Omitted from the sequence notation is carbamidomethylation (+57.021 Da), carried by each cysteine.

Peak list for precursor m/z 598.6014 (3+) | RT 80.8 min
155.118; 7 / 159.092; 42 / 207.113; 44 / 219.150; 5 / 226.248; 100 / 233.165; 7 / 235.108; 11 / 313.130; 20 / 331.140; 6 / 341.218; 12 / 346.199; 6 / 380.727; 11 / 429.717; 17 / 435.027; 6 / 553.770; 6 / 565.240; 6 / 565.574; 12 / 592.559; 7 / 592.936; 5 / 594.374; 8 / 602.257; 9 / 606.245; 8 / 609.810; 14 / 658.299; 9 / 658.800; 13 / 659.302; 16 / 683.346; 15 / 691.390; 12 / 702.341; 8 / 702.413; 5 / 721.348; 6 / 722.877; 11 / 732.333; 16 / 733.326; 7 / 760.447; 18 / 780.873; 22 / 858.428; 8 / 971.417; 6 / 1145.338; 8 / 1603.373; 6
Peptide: GSWFLDDDPS(ph)PRPPK
Chance of being right: 90%
Mods: phosphorylation on S10
Chemical formula: C78H113N20O27P
Error: +0.1 ppm
Backbone bonds with an ion: 6 of 14
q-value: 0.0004
Marked peaks: {"immonium W": 159.092, "b3-H2O": 313.130, "b3": 331.140, "y3": 341.218, "y7-H3PO4^2+": 380.727, "y7^2+": 429.717, "y5": 594.374, "y10^2+": 602.257, "y11-H3PO4^2+": 609.810, "y11^2+": 658.800, "y11^2+ isotope": 659.302, "y12-H3PO4^2+": 683.346, "y12^2+": 732.333, "y7-H3PO4": 760.447, "y7": 858.428}

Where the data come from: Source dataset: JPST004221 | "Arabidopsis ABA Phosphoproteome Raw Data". Sampled organism(s): Arabidopsis thaliana. The sample: strain: Col-0; genotype: wild type; material: root; treatment: abscisic acid (ABA); dose: 50 µM; time: 0 min; extract: phosphopeptide enrichment (HAMMOC). Enzymatic digestion was performed using trypsin. Measured on Q Exactive (HCD).